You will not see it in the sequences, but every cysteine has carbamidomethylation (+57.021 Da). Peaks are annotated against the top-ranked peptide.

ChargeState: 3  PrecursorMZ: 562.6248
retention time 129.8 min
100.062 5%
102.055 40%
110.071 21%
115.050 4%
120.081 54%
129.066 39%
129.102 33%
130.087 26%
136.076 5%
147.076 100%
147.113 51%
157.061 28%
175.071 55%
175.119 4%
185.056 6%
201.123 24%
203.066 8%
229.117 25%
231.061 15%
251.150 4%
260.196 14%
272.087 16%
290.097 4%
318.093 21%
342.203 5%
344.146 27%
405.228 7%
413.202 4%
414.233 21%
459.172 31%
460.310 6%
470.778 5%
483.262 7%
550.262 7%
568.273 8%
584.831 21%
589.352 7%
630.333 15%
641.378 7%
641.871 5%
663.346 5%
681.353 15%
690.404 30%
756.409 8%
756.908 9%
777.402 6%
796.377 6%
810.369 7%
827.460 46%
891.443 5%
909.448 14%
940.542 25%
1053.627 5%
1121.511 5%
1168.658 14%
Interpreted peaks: 147.113 -> y1 +K; 260.196 -> y2 +I; 460.310 -> y4 +SL; 589.352 -> y5 +E; 690.404 -> y6 +T; 827.460 -> y7 +H; 414.233 -> y7^2; 940.542 -> y8 +L; 470.778 -> y8^2; 1053.627 -> y9 +I; 1168.658 -> y10 +D; 584.831 -> y10^2; 641.378 -> y11^2 +I; 756.409 -> y13^2 +DD; 175.071 -> b2 +SS; 290.097 -> b3 +D; 129.102 -> y1-18; 130.087 -> y1-17; 405.228 -> y7-18^2; 157.061 -> b2-18; 272.087 -> b3-18; 147.076 -> a2; 185.056 -> int(SD-18); 201.123 -> int(SL); 203.066 -> int(SD); 229.117 -> int(DI); 231.061 -> int(DD); 251.150 -> int(LH); 318.093 -> int(SDD); 342.203 -> int(IDI); 344.146 -> int(DDI); 459.172 -> int(DDID); 102.055 -> imm(E); 110.071 -> imm(H); 756.908 -> y13^2 13C
Candidates:
1. SSDDIDILHTESLIK (99%)
Modified residues: none; Mass error: +0.4 ppm; Bonds covered: 12 of 14; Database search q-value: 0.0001

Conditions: Peptides were generated by digestion with trypsin. The spectra were recorded on Q Exactive.